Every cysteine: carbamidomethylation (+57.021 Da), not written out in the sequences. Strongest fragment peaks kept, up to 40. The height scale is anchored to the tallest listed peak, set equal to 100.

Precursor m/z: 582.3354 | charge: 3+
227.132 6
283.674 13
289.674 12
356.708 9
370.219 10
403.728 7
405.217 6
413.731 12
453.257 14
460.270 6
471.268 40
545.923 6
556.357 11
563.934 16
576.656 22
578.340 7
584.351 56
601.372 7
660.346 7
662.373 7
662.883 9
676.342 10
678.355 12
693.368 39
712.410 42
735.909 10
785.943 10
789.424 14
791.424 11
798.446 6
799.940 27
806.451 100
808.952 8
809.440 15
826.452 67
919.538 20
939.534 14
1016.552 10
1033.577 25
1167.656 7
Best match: RNVTLQNIIDRFQK [secure]
Elemental formula: C76H129N25O22 | Share of listed intensity explained: 88% | Bonds covered: 11 of 13 | Measured neutral mass: 1743.984 Da
Ion assignments: 578.340 = y4+ | 289.674 = y4++ | 693.368 = y5+ | 806.451 = y6+ | 403.728 = y6++ | 919.538 = y7+ | 460.270 = y7++ | 1033.577 = y8+ | 370.219 = b3+ | 471.268 = b4+ | 584.351 = b5+ | 712.410 = b6+ | 356.708 = b6++ | 826.452 = b7+ | 413.731 = b7++ | 939.534 = b8+ | 1167.656 = b10+ | 662.373 = b11++ | 735.909 = b12++ | 799.940 = b13++ | 405.217 = y3-NH3+ | 676.342 = y5-NH3+ | 789.424 = y6-NH3+ | 1016.552 = y8-NH3+ | 785.943 = y13-H2O++ | 453.257 = b4-H2O+ | 227.132 = b4-H2O++ | 283.674 = b5-H2O++ | 791.424 = b13-NH3++ | 556.357 = a5+ | 576.656 = precursor-NH3+++

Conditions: The biological source of the sample is Homo sapiens. The sample: run type: fraction series; material: cell lysate tryptic digest; method: 2D SCX-RP UHPLC-MS/MS, long gradients; fraction: SCX 500 mM salt step. For digestion, trypsin was used. Fragmentation by HCD.